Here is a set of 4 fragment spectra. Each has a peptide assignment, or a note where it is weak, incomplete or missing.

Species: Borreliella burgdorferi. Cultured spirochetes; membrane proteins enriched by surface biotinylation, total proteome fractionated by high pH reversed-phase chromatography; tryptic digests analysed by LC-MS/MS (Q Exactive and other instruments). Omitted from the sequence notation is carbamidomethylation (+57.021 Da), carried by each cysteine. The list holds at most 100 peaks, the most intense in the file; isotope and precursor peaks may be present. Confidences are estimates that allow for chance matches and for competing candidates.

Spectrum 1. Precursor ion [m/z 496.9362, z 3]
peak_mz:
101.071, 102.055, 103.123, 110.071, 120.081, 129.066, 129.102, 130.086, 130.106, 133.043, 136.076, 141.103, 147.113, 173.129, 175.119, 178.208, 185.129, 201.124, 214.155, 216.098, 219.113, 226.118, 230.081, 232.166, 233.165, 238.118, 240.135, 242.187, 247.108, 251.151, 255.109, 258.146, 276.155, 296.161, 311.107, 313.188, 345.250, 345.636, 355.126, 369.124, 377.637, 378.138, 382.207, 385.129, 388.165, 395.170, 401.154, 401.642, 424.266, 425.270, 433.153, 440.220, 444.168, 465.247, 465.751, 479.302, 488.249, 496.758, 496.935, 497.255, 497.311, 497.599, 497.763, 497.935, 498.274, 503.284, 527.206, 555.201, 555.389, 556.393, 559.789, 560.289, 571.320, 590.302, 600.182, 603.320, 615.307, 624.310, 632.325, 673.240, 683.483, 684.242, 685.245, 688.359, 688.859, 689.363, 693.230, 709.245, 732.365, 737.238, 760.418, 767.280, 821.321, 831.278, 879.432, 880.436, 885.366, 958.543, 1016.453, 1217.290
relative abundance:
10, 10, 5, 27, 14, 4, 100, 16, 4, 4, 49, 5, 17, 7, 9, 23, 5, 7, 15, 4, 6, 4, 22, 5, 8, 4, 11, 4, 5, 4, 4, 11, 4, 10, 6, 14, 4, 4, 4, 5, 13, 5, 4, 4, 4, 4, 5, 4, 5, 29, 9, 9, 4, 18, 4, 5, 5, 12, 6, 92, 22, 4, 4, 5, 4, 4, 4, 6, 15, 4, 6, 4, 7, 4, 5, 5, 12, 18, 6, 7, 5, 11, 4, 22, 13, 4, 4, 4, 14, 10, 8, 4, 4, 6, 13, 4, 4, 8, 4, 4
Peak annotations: none
Best candidate: not identified

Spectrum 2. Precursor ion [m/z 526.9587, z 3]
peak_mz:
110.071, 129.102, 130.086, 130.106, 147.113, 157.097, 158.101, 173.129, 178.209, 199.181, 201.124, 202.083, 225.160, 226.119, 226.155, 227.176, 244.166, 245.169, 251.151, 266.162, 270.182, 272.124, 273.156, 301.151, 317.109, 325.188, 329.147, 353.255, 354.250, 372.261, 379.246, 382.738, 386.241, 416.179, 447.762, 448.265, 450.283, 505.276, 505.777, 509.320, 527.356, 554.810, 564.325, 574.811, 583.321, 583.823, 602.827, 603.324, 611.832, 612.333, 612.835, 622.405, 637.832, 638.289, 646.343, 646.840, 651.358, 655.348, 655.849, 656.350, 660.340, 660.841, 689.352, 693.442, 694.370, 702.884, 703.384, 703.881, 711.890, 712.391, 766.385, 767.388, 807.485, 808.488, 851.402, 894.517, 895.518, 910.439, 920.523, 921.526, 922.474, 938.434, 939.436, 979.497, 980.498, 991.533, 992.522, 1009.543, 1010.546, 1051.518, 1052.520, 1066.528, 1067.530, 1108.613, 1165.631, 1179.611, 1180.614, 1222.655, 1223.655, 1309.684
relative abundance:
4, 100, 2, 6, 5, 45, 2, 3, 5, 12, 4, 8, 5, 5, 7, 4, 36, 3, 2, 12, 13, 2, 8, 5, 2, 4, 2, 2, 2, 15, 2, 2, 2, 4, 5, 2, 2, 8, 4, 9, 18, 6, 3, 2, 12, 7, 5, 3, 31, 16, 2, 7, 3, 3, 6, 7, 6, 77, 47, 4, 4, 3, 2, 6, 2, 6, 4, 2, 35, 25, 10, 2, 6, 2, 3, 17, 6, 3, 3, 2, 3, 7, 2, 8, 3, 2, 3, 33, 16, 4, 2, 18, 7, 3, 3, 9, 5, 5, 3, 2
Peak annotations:
mz,ion
110.071,immonium H
129.102,y1-H2O
130.086,y1-NH3
130.106,y1-H2O+i
147.113,y1
157.097,internal-GV
158.101,internal-GV+i
173.129,internal-LS-CO
201.124,internal-LS
202.083,internal-SN
226.155,y2-H2O
244.166,y2
245.169,y2+i
251.151,internal-LH
266.162,internal-HK
272.124,internal-GVD
301.151,internal-SGGV
317.109,internal-DSN
329.147,internal-GGVD
354.250,y3-H2O
372.261,y3
379.246,internal-LHK
416.179,internal-VDSN
447.762,y8²⁺
448.265,y8²⁺+i
450.283,internal-ALHK
505.276,y9²⁺
505.777,y9²⁺+i
509.320,y4
554.810,y10²⁺
574.811,y11-NH3²⁺
583.321,y11²⁺
583.823,y11²⁺+i
602.827,y12-H2O²⁺
603.324,y12-H2O²⁺+i
611.832,y12²⁺
612.333,y12²⁺+i
612.835,y12²⁺+2i
622.405,y5
646.343,y13-H2O²⁺
646.840,y13-NH3²⁺
655.348,y13²⁺
655.849,y13²⁺+i
656.350,y13²⁺+2i
693.442,y6
702.884,y14-H2O²⁺
703.384,y14-H2O²⁺+i
703.881,y14-H2O²⁺+2i
711.890,y14²⁺
712.391,y14²⁺+i
807.485,y7
808.488,y7+i
894.517,y8
895.518,y8+i
991.533,y9-H2O
992.522,y9-NH3
1009.543,y9
1010.546,y9+i
1108.613,y10
1165.631,y11
1222.655,y12
1223.655,y12+i
1309.684,y13
Best candidate: (+42.01)-ILSGGVDSNALHKPK via the M+1 peak (prob. 99%)
Mods: acetylation on the N-terminus
Order taken from the database: none

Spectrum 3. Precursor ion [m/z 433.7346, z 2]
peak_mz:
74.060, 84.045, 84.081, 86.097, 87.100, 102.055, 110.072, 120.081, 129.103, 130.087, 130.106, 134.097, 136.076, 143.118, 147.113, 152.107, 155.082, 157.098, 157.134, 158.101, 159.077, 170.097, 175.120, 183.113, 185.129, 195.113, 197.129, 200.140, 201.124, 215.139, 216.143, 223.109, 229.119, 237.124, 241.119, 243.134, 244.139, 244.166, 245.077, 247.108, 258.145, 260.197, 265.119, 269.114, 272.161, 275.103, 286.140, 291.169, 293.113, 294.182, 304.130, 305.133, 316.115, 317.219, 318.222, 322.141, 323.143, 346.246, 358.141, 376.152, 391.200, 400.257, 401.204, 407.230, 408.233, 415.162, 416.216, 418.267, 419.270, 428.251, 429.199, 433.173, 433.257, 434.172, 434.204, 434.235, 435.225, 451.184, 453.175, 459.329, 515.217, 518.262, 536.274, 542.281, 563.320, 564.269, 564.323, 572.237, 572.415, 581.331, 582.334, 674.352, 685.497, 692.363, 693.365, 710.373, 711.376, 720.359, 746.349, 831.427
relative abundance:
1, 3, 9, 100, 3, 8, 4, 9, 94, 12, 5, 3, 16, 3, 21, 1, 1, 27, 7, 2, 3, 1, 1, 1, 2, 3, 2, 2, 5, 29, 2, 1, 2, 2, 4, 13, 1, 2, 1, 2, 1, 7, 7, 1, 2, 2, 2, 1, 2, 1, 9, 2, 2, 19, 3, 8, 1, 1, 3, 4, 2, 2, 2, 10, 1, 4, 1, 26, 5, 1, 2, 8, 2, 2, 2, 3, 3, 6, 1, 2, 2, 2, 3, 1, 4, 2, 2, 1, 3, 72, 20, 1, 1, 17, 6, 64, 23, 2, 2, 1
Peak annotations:
mz,ion
74.060,immonium T
84.045,immonium E-H2O
84.081,immonium K-NH3
86.097,immonium L/I
87.100,immonium L/I+i
102.055,immonium E
129.103,y1-H2O
130.087,y1-NH3
130.106,y1-H2O+i
136.076,immonium Y
147.113,y1
159.077,internal-TG
201.124,y4-NH3²⁺
237.124,internal-YT-CO
247.108,internal-YT-H2O
260.197,y2
265.119,internal-YT
272.161,internal-TGI
275.103,internal-EY-H2O
291.169,y5²⁺
293.113,internal-EY
304.130,internal-YTG-H2O
305.133,internal-YTG-H2O+i
317.219,y3
318.222,y3+i
322.141,internal-YTG
323.143,internal-YTG+i
400.257,y4-H2O
418.267,y4
419.270,y4+i
435.225,internal-YTGI
451.184,internal-EYTG
563.320,y5-H2O
564.323,y5-H2O+i
581.331,y5
582.334,y5+i
692.363,y6-H2O
693.365,y6-H2O+i
710.373,y6
711.376,y6+i
Best candidate: (+42.01)-LEYTGIK via the M+1 peak (prob. 90%)
Mods: acetylation on the N-terminus
From protein: Outer surface protein A (ospA, Q09087)
Order taken from the database: none

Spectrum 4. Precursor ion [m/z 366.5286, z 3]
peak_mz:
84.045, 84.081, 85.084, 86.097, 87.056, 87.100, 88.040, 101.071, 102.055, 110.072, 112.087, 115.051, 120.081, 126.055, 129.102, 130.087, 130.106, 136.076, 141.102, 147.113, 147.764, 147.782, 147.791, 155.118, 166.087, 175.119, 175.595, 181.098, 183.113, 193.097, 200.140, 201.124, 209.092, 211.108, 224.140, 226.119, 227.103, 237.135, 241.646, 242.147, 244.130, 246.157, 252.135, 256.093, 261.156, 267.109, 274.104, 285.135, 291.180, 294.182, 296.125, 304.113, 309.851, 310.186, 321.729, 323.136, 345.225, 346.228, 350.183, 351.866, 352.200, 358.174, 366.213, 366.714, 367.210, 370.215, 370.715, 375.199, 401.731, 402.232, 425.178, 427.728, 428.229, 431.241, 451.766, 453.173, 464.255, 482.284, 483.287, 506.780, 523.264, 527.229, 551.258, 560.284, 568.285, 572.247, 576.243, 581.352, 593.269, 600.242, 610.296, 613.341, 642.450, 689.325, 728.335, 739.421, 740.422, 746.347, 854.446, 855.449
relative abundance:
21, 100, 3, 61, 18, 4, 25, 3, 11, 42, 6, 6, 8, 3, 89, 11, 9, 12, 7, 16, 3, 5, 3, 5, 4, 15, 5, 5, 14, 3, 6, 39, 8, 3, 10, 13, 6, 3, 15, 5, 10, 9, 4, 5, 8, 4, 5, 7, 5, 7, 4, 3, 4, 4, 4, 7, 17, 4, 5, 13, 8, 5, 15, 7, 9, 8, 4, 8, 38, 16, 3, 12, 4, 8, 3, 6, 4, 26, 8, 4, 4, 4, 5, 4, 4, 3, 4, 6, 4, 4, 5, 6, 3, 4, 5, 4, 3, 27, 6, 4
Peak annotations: none
Best candidate: none found